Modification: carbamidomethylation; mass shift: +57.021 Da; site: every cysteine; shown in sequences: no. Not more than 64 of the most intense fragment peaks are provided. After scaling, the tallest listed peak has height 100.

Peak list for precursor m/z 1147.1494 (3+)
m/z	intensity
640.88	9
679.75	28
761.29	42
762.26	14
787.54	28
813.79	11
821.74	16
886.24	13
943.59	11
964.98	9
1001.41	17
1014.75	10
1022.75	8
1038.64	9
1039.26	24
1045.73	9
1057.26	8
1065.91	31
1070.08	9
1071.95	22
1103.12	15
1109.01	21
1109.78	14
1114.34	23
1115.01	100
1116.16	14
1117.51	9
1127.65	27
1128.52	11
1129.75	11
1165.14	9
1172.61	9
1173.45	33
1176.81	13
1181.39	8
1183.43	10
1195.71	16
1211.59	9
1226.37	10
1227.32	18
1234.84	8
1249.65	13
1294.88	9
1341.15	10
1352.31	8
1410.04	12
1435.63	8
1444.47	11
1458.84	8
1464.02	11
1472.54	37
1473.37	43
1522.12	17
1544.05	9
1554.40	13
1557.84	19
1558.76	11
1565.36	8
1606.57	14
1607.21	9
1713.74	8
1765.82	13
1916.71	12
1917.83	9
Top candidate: NLGLGS(ph)DDEDDVEDDEGGGINGGDVKPVTGEER (near certain, 99%)
PTMs: phosphorylation on S6; Formula: C134H212N39O65P; Theoretical neutral mass: 3438.4220 Da; Precursor mass error: +1.3 ppm; Cleavages seen: 14 of 32; Neutral mass: 3438.426 Da
Assigned peaks:
mz,ion
787.54,y7
821.74,y17++
886.24,y18++
943.59,y19++
1001.41,y20++
1014.75,y9 or y29+++
1057.26,y21-NH3++
1065.91,y21++
1127.65,b22++
1129.75,y10
1172.61,y23++
1183.43,a11
1211.59,b11
1294.88,y25++
1352.31,y26++
1410.04,y27++
1472.54,y29-H3PO4++
1554.40,b14
1557.84,y31-H3PO4++
1606.57,y31++

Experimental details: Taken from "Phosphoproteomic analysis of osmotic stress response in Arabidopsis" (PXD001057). Sample species: Arabidopsis thaliana. Recorded for this sample: strain: Columbia-0; genotype: wild type; time: 10 d growth, 5 min treatment; medium: modified Murashige and Skoog liquid medium with 1% sucrose; extract: soluble fraction, phosphopeptides enriched by TiO2; fraction: SCX fraction 7. The spectra were recorded on LTQ Orbitrap. MS2 resolution: low (0.5 m/z tolerance).